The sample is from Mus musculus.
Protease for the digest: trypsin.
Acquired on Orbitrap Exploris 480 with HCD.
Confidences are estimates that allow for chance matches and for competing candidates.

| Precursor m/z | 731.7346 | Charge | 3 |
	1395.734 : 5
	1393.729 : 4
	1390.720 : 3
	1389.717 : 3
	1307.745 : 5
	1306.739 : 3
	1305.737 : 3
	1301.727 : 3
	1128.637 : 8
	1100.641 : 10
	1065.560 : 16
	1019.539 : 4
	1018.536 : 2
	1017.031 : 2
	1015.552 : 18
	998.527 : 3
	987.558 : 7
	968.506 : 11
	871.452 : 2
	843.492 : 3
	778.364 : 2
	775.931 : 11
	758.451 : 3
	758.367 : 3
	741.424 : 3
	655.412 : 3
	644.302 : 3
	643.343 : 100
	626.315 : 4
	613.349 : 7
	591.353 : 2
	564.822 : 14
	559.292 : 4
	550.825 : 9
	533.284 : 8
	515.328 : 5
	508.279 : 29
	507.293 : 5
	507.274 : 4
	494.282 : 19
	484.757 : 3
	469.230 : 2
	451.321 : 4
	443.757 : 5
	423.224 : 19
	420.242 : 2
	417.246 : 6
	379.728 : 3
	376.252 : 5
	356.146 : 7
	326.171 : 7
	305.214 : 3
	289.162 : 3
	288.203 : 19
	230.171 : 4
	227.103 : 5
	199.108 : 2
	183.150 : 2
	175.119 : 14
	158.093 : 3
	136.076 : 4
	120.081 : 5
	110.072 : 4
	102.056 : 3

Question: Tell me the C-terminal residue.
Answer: Arginine, written R.

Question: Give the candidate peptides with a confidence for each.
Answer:
1) (tmtpro)-RAPEQELPPLDPEEIR [confident]

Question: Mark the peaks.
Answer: [(175.119, "y1"), (288.203, "y2"), (417.246, "y3"), (643.343, "y5"), (758.367, "y6"), (871.452, "y7"), (968.506, "y8"), (484.757, "y8++"), (1065.560, "y9"), (533.284, "y9++"), (758.451, "b4"), (379.728, "b4++"), (443.757, "b5++"), (1015.552, "b6"), (508.279, "b6++"), (1128.637, "b7"), (564.822, "b7++"), (613.349, "b8++"), (775.931, "b11++"), (158.093, "y1-NH3"), (626.315, "y5-NH3"), (515.328, "b2-NH3"), (741.424, "b4-NH3"), (998.527, "b6-NH3"), (987.558, "a6"), (1100.641, "a7"), (199.108, "int(PE-CO)"), (227.103, "int(PE)"), (326.171, "int(PLD)"), (356.146, "int(PEE)"), (423.224, "int(PPLD)"), (469.230, "int(PEEI)"), (102.056, "E immonium"), (305.214, "whole tag")]

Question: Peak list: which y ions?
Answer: y1, y2, y3, y5, y6, y7, y8 and y9.

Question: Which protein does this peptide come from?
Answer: Ribonucleoprotein PTB-binding 1 (Raver1, Q9CW46), residues 30 to 45.

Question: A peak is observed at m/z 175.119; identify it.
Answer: At m/z 175.119 the ion is y1, which denotes the last residue (R), charge 1+.